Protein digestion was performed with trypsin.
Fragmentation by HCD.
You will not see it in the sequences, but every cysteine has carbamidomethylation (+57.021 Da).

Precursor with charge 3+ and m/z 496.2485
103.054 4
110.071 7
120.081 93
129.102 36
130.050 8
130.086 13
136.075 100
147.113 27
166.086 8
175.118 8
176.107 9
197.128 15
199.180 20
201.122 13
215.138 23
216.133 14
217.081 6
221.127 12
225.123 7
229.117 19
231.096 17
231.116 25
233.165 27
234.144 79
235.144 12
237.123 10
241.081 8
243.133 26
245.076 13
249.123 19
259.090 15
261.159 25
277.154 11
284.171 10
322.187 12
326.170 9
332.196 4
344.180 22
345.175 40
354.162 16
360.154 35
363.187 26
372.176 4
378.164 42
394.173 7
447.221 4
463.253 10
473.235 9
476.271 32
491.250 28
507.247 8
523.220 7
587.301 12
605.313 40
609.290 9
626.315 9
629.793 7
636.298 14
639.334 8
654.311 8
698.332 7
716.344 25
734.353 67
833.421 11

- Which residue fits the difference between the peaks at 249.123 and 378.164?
  The difference is 129.041, which corresponds to glutamate (E), residue mass 129.043.

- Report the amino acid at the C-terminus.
  Lysine, K.

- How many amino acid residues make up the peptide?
  Peptide length = 12 residues.

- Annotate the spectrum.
  y1 +K 147.113 | y2 +S 234.144 | y3 +E 363.187 | y4 +L 476.271 | y5 +E 605.313 | y6 +E 734.353 | y7 +V 833.421 | y11+++ 447.221 | b2 +FT 249.123 | b3 +E 378.164 | b4 +L 491.250 | b5 +Y 654.311 | y1-H2O 129.102 | y1-NH3 130.086 | y2-H2O 216.133 | y3-H2O 345.175 | y5-H2O 587.301 | y6-H2O 716.344 | b3-H2O 360.154 | b4-H2O 473.235 | b5-H2O 636.298 | a2 221.127 | a4 463.253 | a5 626.315 | internal VE-CO 201.122 | internal EL-CO 215.138 | internal ES 217.081 | internal EL-H2O 225.123 | internal VE 229.117 | internal TE 231.096 | internal EE-H2O 241.081 | internal EL 243.133 | internal EE 259.090 | internal LY 277.154 | internal TEL-H2O 326.170 | internal TEL 344.180 | internal EEL-H2O 354.162 | internal EEL 372.176 | internal TELY 507.247 | imm F 120.081 | imm Y 136.075

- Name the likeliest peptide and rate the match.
  FTELYVEELESK (0.99)